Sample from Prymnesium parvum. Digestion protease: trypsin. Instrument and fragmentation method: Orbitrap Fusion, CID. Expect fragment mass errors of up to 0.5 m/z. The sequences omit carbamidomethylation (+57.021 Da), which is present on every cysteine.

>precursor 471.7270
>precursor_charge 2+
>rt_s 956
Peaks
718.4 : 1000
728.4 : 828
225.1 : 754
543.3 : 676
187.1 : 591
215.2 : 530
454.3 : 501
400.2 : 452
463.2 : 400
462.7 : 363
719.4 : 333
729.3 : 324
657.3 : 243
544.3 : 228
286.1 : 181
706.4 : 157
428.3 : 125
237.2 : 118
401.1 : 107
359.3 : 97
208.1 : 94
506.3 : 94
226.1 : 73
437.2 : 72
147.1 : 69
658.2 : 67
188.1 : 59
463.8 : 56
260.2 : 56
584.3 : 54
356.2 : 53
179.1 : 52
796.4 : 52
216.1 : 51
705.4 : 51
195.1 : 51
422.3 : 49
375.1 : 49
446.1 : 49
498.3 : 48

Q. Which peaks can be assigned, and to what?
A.
147.1  y1
187.1  a2
215.2  b2
286.1  b3
359.3  y3
400.2  b4
401.1  b4 iso1
446.1  y4
462.7  p-H2O++
543.3  y5
544.3  y5 iso1
584.3  b6
657.3  y6
658.2  y6 iso1
728.4  y7
729.3  y7 iso1
796.4  b8

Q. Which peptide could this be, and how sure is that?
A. DVANPSPDK (99%)

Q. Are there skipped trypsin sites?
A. The peptide contains none.

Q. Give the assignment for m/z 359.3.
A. The identity of the m/z 359.3 peak is y3: the last 3 residues (PDK), charge 1+.

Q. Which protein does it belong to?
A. LOV domain-containing protein (AB1Y20_009768, A0AB34K2J2), residues 1239 to 1247.